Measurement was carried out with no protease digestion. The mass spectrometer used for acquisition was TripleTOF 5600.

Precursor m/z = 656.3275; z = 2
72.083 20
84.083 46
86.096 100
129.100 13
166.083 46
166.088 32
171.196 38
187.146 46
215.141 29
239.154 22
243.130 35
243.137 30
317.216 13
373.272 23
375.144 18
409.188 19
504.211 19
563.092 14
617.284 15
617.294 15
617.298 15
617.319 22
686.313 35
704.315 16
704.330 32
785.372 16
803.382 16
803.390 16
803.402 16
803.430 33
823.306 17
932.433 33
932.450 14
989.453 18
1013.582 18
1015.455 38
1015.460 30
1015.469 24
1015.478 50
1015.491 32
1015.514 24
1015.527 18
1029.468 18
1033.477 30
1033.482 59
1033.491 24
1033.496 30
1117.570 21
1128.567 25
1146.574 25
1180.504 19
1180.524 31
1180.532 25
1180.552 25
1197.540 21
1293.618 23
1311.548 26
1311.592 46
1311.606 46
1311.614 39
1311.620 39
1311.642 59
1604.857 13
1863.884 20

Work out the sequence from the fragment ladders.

The precursor at m/z 656.3275 with charge 2+ has a neutral mass of 1310.640 Da.

b series, reading in from the N-terminus, initial value a proton (1.007):
b ion 504.211: +503.204 = residues left unassigned
b ion 617.298: +113.087 = L/I
b ion 704.330: +87.032 = S
b ion 803.402: +99.072 = V
b ion 932.433: +129.031 = E
b ion 1033.491: +101.058 = T
b ion 1146.574: +113.083 = L/I
From the final b ion to the full peptide (MH+, water subtracted): 147.06 = F

Partial sequence: <503.204>LSVETLF. I and L are not distinguished.

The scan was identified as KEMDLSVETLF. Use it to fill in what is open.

The gap of 503.204 is KEMD, calculated 503.205.
Peptide mass: 1310.643 Da (calculated).

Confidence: highly likely, 90%
Peak assignments:
72.083,imm. V
86.096,imm. L/I
166.088,y1
504.211,b4
617.298,b5
686.313,b6-18
704.330,b6
803.402,b7
932.433,b8
1015.478,b9-18
1033.491,b9
1128.567,b10-18
1146.574,b10